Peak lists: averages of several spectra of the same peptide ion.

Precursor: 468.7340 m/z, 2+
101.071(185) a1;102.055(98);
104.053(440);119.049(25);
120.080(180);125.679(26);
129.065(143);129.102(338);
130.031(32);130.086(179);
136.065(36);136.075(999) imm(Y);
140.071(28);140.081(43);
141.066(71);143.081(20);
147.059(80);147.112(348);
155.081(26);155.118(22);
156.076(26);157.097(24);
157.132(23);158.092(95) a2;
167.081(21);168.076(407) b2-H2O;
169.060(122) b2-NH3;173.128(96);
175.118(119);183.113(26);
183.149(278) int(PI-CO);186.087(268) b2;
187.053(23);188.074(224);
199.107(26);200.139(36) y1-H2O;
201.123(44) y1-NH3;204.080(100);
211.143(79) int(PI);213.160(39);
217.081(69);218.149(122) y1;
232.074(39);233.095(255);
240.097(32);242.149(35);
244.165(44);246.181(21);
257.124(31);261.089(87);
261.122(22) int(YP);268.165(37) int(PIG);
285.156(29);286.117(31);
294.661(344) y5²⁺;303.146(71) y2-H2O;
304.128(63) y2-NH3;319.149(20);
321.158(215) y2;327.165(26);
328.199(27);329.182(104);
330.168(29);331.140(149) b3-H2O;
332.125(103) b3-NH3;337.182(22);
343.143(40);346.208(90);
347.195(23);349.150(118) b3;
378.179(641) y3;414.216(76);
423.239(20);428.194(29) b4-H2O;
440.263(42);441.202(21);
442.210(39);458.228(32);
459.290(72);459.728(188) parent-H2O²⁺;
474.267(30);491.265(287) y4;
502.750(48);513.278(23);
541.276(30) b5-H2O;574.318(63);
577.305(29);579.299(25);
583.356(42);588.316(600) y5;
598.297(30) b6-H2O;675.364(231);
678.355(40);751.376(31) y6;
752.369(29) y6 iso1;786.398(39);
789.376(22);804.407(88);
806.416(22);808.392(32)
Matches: {"QGYPIGCK[+71.0371]": 0.99}
Mods: propionamide on K8; Chemical formula: C41H65N11O12S; Calculated mass: 935.4535 Da; Cleavages seen: 6 of 7

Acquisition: The sample is from Escherichia coli. Fragmented by HCD.